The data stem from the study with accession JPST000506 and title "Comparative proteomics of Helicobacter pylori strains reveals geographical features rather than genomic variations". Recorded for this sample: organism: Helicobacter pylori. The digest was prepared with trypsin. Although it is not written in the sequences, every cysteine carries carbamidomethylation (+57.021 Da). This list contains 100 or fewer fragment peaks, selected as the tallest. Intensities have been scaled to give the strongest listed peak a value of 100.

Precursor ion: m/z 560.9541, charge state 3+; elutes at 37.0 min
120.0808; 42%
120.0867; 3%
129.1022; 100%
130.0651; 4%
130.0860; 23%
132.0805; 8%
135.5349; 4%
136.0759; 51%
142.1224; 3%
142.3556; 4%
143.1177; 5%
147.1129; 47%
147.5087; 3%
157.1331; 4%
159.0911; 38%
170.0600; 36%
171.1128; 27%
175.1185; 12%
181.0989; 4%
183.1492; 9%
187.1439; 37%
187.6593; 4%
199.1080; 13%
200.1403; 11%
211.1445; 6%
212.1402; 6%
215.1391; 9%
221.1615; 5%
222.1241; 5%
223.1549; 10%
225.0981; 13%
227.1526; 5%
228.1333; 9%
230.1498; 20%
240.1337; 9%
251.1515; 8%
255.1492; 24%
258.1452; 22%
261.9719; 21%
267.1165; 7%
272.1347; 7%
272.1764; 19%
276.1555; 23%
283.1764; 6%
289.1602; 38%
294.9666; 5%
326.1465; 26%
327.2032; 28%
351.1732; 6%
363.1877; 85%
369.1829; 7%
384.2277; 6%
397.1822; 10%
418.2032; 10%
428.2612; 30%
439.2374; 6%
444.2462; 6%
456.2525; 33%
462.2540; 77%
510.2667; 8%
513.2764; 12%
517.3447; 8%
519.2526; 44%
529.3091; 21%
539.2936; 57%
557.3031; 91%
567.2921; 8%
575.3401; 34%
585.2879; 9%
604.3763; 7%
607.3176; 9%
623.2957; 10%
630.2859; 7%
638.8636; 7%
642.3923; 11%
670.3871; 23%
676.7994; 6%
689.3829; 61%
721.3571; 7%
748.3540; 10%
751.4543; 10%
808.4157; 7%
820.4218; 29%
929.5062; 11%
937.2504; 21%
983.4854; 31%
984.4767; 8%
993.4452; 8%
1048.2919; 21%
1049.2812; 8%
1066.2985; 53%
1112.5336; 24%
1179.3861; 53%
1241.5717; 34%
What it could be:
- IPTKEEYMNLVSEK, probability 0.99
Modifications: none | Monoisotopic mass: 1679.8440 Da | Mass error: -2.1 ppm | Share of listed intensity explained: 38% | Taxon: Helicobacter pylori | Residues whose order the peaks leave open: I1-P2, T3-K4
Fragment matches: 129.1022 is y1-H2O, 130.0860 is y1-NH3, 136.0759 is immonium Y, 147.1129 is y1, 183.1492 is a2, 211.1445 is b2, 258.1452 is y2-H2O, 276.1555 is y2, 327.2032 is PTK internal, 363.1877 is y3, 444.2462 is y4-H2O, 462.2540 is y4, 575.3401 is y5, 585.2879 is PTKEE internal, 689.3829 is y6, 748.3540 is PTKEEY internal, 820.4218 is y7, 983.4854 is y8, 1112.5336 is y9, 1241.5717 is y10